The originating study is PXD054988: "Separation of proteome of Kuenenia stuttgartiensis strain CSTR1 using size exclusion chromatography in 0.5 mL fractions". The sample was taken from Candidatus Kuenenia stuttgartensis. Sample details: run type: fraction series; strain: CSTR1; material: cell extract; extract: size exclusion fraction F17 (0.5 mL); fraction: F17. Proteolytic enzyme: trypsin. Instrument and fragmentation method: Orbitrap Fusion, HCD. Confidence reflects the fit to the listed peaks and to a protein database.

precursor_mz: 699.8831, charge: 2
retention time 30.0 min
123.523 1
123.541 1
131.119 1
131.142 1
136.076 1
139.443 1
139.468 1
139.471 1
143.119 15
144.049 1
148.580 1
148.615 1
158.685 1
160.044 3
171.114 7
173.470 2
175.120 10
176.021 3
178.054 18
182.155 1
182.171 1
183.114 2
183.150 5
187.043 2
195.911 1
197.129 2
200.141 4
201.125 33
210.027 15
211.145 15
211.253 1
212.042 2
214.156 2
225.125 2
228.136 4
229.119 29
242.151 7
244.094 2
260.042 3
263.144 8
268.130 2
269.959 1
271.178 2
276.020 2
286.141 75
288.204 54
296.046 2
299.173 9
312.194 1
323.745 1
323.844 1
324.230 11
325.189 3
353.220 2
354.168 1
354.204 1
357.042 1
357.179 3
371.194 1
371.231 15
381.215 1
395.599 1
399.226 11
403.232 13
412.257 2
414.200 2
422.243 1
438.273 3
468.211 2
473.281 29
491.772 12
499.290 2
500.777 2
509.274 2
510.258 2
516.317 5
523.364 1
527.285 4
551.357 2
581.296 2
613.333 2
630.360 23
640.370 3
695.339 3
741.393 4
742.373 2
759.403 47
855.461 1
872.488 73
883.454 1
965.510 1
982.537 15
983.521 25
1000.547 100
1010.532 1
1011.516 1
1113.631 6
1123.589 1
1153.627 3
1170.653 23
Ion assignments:
mz,ion
175.120,y1 +R
288.204,y2 +I
403.232,y3 +D
516.317,y4 +I
630.360,y5 +N
759.403,y6 +E
872.488,y7 +L
1000.547,y8 +Q
500.777,y8 2+
1113.631,y9 +I
1170.653,y10 +G
229.119,b2 +DL
286.141,b3 +G
399.226,b4 +I
527.285,b5 +Q
640.370,b6 +L
883.454,b8 +EN
271.178,y2-NH3
499.290,y4-NH3
613.333,y5-NH3
741.393,y6-H2O
742.373,y6-NH3
855.461,y7-NH3
982.537,y8-H2O
983.521,y8-NH3
491.772,y8-H2O 2+
1153.627,y10-NH3
268.130,b3-H2O
381.215,b4-H2O
509.274,b5-H2O
510.258,b5-NH3
201.125,a2
371.231,a4
143.119,internal LG-CO
171.114,internal LG
200.141,internal NI-CO
214.156,internal IQ-CO
228.136,internal NI
242.151,internal IQ
244.094,internal EN
299.173,internal GIQ
357.179,internal LEN
371.194,internal QLE
412.257,internal LGIQ
Top hit: DLGIQLENIDIR
Estimated confidence: 99%
Formula: C60H103N17O21; Share of listed intensity explained: 78%; Backbone bonds with an ion: 10 of 11; Measured neutral mass: 1397.752 Da